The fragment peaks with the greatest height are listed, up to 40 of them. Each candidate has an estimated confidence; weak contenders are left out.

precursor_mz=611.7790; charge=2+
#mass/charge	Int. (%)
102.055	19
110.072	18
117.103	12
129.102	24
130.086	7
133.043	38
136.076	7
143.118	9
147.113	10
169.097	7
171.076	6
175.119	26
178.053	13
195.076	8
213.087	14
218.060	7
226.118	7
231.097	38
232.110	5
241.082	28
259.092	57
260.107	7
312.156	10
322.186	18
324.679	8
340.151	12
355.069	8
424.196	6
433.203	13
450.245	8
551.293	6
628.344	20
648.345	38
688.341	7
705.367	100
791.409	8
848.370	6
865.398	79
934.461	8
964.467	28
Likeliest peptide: EEVC[Carbamidomethyl]GPTQFR (prob. 99%)
Modified residues: carbamidomethylation on C4 | Elemental formula: C51H79N15O18S | Calculated mass: 1221.5448 Da | Mass error: -1.1 ppm | Share of listed intensity explained: 74% | Protein match: Basement membrane-specific heparan sulfate proteoglycan core protein (HSPG2, P98160) | Protein positions: 365-374 | Organism: Homo sapiens | Stretches of unproven order: none
What each peak is:
ion	m/z
a1	102.06
immonium C(cam)	133.04
y1	175.12
int C[Carbamidomethyl]G	218.06
a2	231.10
int VC[Carbamidomethyl]-28	232.11
b2-18	241.08
b2	259.09
int VC[Carbamidomethyl]	260.11
y2	322.19
y5^2	324.68
b3-18	340.15
y7-18^2	424.20
y7^2	433.20
y3	450.25
y4	551.29
y5	648.35
y6-17	688.34
y6	705.37
y7-17	848.37
y7	865.40
y8	964.47

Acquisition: The sample under study is from Homo sapiens. MS2 fragmentation method: HCD.